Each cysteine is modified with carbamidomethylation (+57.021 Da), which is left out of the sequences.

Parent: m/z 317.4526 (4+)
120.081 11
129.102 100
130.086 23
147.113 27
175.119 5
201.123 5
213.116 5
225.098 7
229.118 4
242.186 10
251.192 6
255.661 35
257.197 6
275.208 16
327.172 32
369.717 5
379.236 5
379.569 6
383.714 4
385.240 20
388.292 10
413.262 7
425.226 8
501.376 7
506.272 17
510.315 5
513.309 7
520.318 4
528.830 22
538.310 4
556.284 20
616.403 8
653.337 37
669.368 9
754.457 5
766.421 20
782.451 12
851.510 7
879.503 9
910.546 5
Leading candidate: IPNRGIDLLKK - secure, 99%
Modifications: none | Formula: C57H103N17O15 | Calculated mass: 1265.7820 Da | Residues the ladder does not order: N3-G5
Peak annotations: 129.102 -> y1-H2O | 130.086 -> y1-NH3 | 147.113 -> y1 | 251.192 -> y4++ | 257.197 -> y2-H2O | 275.208 -> y2 | 383.714 -> b7++ | 385.240 -> y10+++ | 388.292 -> y3 | 425.226 -> internal-PNRG | 501.376 -> y4 | 510.315 -> a5 | 520.318 -> y9-NH3++ | 528.830 -> y9++ | 538.310 -> b5 | 616.403 -> y5 | 653.337 -> internal-PNRGID | 766.421 -> b7 | 851.510 -> a8 | 879.503 -> b8

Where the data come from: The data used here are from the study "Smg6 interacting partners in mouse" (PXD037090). The sample material stems from Mus musculus. The sample: material: chromatoid body from testis; genotype: control (Smg6 floxed, Ngn3-Cre negative); extract: DDX4 immunoprecipitation (chromatoid body isolation). The peptides come from proteins digested with trypsin. Acquired on LTQ Orbitrap Elite with HCD.